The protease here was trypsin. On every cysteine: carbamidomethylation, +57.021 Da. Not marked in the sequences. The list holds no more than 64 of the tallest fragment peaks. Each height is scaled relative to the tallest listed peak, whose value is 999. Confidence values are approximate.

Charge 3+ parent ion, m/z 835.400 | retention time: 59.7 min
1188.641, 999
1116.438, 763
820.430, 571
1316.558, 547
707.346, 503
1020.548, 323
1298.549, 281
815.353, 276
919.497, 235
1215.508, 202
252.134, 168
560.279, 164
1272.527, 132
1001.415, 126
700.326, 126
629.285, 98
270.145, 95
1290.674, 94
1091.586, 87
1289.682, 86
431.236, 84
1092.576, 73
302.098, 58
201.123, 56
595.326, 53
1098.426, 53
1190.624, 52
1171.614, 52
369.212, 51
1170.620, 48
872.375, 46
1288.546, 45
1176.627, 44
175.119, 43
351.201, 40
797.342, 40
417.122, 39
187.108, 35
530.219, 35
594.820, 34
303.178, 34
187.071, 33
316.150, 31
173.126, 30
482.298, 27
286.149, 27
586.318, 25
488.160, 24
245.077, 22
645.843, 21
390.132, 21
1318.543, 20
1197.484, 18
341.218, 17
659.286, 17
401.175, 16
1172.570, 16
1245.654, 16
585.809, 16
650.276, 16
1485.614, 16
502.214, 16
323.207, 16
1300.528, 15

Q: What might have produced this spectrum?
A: ERDEVADGEDVTPATVIFEQQR - very strong, 99%

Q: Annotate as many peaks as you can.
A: y(1) = 175.119, y(2) = 303.178, y(3) = 431.236, y(4) = 560.279, y(5) = 707.346, y(6) = 820.430, y(7) = 919.497, y(8) = 1020.548, y(9) = 1091.586, y(10) = 1188.641, y(10)^2+ = 594.820, y(11) = 1289.682, b(2) = 286.149, b(3) = 401.175, b(4) = 530.219, b(5) = 629.285, b(6) = 700.326, b(7) = 815.353, b(8) = 872.375, b(9) = 1001.415, b(10) = 1116.438, b(11) = 1215.508, b(12) = 1316.558, y(10)-H2O = 1170.620, y(10)-NH3 = 1171.614, y(10)-H2O^2+ = 585.809, b(7)-H2O = 797.342, b(10)-H2O = 1098.426, b(12)-H2O = 1298.549, b(12)-NH3^2+ = 650.276, internal AD = 187.071, internal VT = 201.123, internal DE = 245.077, internal TPA-H2O = 252.134, internal TPA = 270.145, internal DGE = 302.098, internal DVT = 316.150, internal VTPA = 369.212, internal DGED = 417.122, internal PATVI = 482.298, y(11) 13C = 1290.674

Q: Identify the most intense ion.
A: The identity of the m/z 1188.641 peak is y(10): the last 10 residues (PATVIFEQQR), charge 1+.

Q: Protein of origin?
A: DNA topoisomerase 2 (SMACR_01010, A0A8S8ZW60), residues 378 to 399.